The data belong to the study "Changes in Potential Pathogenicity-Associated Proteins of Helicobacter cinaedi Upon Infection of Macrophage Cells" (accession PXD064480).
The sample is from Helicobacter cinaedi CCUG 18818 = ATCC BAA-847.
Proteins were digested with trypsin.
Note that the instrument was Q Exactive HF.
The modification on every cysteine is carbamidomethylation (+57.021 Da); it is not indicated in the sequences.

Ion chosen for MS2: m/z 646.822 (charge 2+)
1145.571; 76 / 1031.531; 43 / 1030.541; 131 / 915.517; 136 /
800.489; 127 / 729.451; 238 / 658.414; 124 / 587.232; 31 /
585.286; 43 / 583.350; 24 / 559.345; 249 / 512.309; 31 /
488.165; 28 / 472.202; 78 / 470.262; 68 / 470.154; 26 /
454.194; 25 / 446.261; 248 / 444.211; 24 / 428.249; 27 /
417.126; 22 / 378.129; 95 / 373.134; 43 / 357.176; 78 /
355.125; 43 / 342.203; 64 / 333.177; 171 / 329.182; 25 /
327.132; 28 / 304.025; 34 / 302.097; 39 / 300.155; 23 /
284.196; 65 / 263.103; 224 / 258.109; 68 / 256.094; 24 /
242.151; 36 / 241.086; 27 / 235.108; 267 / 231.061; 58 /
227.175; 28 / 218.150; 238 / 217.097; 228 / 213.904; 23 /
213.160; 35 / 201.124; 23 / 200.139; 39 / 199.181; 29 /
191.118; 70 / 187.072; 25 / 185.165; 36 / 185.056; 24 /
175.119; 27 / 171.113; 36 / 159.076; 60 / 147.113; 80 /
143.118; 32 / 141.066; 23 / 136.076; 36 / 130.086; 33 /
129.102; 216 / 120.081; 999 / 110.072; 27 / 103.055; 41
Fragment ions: 120.081 is imm. F; 129.102 is y1-H2O; 130.086 is y1-NH3; 143.118 is internal AV-CO; 147.113 is y1; 159.076 is internal N(+0.98)A-CO; 171.113 is internal AV; 185.165 is internal VI-CO; 187.072 is internal N(+0.98)A; 199.181 is internal IL-CO; 200.139 is y2-H2O; 201.124 is y2-NH3; 213.160 is internal VI; 218.150 is y2; 227.175 is internal IL; 231.061 is internal DD; 235.108 is a2; 242.151 is internal AAV; 258.109 is internal N(+0.98)AA; 263.103 is b2; 284.196 is internal AVI; 300.155 is internal LDA; 302.097 is internal DN(+0.98)A; 333.177 is y3; 342.203 is internal ILD; 357.176 is internal N(+0.98)AAV; 373.134 is internal DN(+0.98)AA; 378.129 is b3; 417.126 is internal DDN(+0.98)A; 428.249 is y4-H2O; 446.261 is y4; 559.345 is y5; 658.414 is y6; 729.451 is y7; 800.489 is y8; 915.517 is y9; 1030.541 is y10; 1145.571 is y11
Putative peptide: FDDN(+0.98)AAVILDAK (prob. 99%)
Mods: deamidation on N4; Formula: C57H89N13O21; Calculated mass: 1291.6296 Da; Bonds covered: 11 of 11; Species: Helicobacter cinaedi; Stretches of unproven order: none